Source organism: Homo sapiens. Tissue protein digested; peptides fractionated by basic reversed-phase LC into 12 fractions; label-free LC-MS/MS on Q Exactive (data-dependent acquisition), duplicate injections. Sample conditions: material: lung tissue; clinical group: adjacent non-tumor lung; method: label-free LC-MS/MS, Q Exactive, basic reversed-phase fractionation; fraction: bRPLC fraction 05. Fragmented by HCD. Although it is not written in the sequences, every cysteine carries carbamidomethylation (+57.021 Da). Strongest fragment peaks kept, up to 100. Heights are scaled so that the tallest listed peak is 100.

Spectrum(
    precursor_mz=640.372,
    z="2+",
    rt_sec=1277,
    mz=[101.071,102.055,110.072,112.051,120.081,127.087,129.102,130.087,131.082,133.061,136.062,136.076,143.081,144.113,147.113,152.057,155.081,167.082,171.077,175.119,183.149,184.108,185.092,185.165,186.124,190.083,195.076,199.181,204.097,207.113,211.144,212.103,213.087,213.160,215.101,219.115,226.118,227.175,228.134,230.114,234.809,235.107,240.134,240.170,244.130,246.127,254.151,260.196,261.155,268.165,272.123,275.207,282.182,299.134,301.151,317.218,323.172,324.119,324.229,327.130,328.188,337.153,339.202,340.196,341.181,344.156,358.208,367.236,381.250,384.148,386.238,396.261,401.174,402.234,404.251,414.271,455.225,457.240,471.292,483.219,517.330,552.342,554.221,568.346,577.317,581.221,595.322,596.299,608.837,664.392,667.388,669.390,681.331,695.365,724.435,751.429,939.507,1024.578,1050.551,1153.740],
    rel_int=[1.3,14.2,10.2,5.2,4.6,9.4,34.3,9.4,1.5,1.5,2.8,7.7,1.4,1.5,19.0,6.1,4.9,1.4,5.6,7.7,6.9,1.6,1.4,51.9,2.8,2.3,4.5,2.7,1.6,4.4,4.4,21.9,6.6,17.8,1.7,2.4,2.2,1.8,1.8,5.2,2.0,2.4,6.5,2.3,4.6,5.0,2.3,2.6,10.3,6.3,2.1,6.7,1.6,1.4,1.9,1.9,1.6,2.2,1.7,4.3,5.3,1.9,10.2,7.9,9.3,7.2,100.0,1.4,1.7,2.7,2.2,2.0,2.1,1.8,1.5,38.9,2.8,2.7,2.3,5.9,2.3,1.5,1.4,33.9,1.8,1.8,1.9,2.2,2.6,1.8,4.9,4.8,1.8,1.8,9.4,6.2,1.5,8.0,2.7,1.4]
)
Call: [+43.0058]-LVDGKGVPIPNK
Probability: 98%
PTMs: carbamylation on the N-terminus | Intensity explained: 39% | Measured neutral mass: 1278.729 Da
Peak identities: 129.102 (a1), 130.087 (y1-NH3), 147.113 (y1), 244.130 (y2-NH3), 254.151 (GVP internal), 261.155 (y2), 272.123 (VDG internal), 301.151 (DGK internal), 340.196 (y3-H2O), 341.181 (y3-NH3), 358.208 (y3), 367.236 (GVPI internal), 471.292 (y4), 568.346 (y5), 595.322 (b6-H2O), 596.299 (b6-NH3), 695.365 (b7-NH3), 724.435 (y7), 1024.578 (y10)